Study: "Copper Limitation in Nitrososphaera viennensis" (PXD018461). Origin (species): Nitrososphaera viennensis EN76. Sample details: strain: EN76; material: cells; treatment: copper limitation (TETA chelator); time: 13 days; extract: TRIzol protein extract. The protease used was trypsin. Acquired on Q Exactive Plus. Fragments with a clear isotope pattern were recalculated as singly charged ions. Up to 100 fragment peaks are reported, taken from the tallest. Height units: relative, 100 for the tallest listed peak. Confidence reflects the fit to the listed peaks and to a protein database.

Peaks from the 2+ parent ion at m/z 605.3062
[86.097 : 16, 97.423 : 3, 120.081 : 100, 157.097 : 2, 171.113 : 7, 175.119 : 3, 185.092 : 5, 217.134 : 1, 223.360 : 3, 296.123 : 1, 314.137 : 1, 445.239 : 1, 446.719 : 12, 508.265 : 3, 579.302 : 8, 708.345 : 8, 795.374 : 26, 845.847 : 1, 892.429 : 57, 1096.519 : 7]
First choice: LGFPSEAFWR
Estimated confidence: 0.99
Also possible: n/a
Modified residues: none
Theoretical neutral mass: 1208.5978 Da
Matched intensity: 97%
Backbone bonds with an ion: 8 of 9
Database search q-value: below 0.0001
Species: Nitrososphaera viennensis
Order not shown by the fragments: F8-W9
Assignments: immonium L/I at 86.097, immonium F at 120.081, internal PS-28 at 157.097, b2 at 171.113, y1 at 175.119, internal PS at 185.092, internal PSE-18 at 296.123, internal PSE at 314.137, y7(2+) at 446.719, y3 at 508.265, y4 at 579.302, y5 at 708.345, y6 at 795.374, y7 at 892.429, y9 at 1096.519